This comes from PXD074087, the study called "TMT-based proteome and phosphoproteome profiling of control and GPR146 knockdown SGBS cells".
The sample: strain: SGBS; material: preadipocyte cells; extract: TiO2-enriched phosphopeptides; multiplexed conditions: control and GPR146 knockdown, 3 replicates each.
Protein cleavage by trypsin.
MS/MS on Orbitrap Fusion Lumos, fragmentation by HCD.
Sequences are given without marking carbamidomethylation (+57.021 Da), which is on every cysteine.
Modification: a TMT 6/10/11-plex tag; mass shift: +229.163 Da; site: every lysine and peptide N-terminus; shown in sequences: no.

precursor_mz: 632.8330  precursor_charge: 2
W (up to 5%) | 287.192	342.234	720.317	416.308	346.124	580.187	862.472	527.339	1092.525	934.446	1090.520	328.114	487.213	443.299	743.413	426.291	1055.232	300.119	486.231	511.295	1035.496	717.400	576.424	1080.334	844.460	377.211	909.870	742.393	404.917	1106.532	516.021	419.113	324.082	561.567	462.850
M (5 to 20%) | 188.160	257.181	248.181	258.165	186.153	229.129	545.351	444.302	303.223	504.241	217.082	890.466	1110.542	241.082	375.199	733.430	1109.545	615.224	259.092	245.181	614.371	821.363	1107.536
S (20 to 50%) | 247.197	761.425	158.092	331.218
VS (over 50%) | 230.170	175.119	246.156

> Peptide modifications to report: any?
No, none.

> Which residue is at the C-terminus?
That is arginine (R).

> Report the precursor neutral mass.
(m/z − 1.00728) × 2 = 1263.651 Da.

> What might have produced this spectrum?
1. TLTSEEEAR, 99%

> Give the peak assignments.
y1 +R = 175.119; y2 +A = 246.156; y3 +E = 375.199; y4 +E = 504.241; y6 +SE = 720.317; y7 +T = 821.363; y8 +L = 934.446; b1 +T = 331.218; b2 +L = 444.302; b3 +T = 545.351; b5 +SE = 761.425; b6 +E = 890.466; y1-17 = 158.092; y2-17 = 229.129; y4-18 = 486.231; y4-17 = 487.213; b2-18 = 426.291; b3-18 = 527.339; b4-18 = 614.371; b5-18 = 743.413; a1 = 303.223; a2 = 416.308; a5 = 733.430; a6 = 862.472; SE internal = 217.082; EE-18 internal = 241.082; EE internal = 259.092; SEE-18 internal = 328.114; SEE internal = 346.124; tag ion = 230.170

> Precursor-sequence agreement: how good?
The theoretical m/z is 632.8328, which gives an error of +0.4 ppm.

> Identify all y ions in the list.
y1, y2, y3, y4, y6, y7 and y8.

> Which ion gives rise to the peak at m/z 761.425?
Peak m/z 761.425 -> b5: the first 5 residues (TLTSE), charge 1+.

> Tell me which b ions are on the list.
b1, b2, b3, b5 and b6.